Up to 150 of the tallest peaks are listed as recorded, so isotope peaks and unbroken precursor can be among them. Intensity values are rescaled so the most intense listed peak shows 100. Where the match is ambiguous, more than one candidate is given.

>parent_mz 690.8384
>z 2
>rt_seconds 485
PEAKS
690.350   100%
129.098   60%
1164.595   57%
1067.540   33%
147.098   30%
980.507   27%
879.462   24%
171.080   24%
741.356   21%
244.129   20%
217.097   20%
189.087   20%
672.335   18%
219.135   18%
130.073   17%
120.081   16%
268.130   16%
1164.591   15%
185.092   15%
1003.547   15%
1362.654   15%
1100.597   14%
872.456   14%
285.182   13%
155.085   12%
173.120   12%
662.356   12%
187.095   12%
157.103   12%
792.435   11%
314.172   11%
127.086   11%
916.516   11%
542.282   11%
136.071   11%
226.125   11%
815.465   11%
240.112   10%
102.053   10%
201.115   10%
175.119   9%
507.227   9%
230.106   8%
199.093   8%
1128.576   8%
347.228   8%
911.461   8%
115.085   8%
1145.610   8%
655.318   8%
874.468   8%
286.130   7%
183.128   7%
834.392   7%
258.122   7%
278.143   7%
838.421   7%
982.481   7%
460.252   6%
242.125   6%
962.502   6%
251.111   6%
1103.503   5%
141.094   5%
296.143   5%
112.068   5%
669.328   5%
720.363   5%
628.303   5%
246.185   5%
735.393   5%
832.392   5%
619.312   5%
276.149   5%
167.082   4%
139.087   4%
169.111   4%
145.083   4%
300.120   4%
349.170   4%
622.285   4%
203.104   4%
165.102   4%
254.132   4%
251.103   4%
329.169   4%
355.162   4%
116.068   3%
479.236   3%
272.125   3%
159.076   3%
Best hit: DTPSTSGM[Oxidation]QLTVK
ID confidence: very high
PTMs: oxidation on M8; Formula: C56H97N15O23S; Matched intensity: 18%; Cleavages seen: 7 of 12; Precursor neutral mass: 1379.662 Da; Order not fixed by the main ion series: D1-T2, G7-L10, V12-K13
Fragment annotation: 189.087 -> a2+, 246.185 -> y2+, 347.228 -> y3+, 792.435 -> y7+, 815.465 -> y8-CH4SO+, 879.462 -> y8+, 916.516 -> y9-CH4SO+, 962.502 -> y9-H2O+, 980.507 -> y9+, 1003.547 -> y10-CH4SO+, 1067.540 -> y10+, 1100.597 -> y11-CH4SO+, 1164.591 -> y11+

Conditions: Proteins were proteolysed with trypsin.